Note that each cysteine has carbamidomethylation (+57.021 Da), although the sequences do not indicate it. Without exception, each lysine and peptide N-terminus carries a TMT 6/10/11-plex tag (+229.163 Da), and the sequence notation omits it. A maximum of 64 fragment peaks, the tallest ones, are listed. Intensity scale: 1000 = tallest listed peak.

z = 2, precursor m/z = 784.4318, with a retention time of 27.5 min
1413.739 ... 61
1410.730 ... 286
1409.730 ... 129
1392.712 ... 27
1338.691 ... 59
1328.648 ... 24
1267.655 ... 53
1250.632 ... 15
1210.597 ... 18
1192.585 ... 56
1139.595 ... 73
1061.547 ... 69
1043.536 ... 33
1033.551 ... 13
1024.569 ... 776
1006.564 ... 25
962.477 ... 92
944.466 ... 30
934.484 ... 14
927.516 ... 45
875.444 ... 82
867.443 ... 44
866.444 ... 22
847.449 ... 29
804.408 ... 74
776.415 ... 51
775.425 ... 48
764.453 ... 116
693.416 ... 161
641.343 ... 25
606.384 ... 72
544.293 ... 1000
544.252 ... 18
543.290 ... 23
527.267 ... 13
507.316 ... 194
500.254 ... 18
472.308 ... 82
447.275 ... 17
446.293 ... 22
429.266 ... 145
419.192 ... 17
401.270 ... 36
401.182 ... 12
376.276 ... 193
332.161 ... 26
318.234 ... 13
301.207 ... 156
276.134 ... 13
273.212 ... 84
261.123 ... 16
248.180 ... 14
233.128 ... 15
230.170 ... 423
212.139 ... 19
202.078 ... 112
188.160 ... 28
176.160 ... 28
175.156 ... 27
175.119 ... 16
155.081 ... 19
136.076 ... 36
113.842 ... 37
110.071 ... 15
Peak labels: 376.276: y1, 507.316: y2, 606.384: y3, 693.416: y4, 764.453: y5, 927.516: y6, 1024.569: y7, 1139.595: y8, 1267.655: y9, 301.207: b1, 429.266: b2, 544.293: b3, 641.343: b4, 804.408: b5, 875.444: b6, 962.477: b7, 1061.547: b8, 1192.585: b9, 1006.564: y7-18, 1250.632: y9-17, 527.267: b3-17, 944.466: b7-18, 1043.536: b8-18, 273.212: a1, 401.270: a2, 776.415: a5, 847.449: a6, 934.484: a7, 1033.551: a8, 775.425: precursor-18(2+), 233.128: internal-PY-28, 261.123: internal-PY, 332.161: internal-PYA, 419.192: internal-PYAS, 136.076: imm. Y, 230.170: tag ion
First choice: AQDPYASVMK
How sure: 99%
Alternatives: none
Modified residues: only the fixed ones
Error: +0.6 ppm
Share of listed intensity explained: 78%
Bond coverage: 9 of 9
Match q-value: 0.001
Measured neutral mass: 1566.849 Da
Stretches of unproven order: none

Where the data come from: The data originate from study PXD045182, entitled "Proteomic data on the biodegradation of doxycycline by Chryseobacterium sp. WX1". Species sampled: Chryseobacterium sp. P567. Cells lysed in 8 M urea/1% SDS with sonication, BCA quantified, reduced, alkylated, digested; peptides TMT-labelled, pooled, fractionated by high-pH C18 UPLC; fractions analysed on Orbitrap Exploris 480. The sample: strain: WX1; material: cells; time: 24 h; medium: doxycycline degradation medium. Digestion was done with trypsin. Peptides were fragmented with HCD and the spectra were recorded on Orbitrap Exploris 480.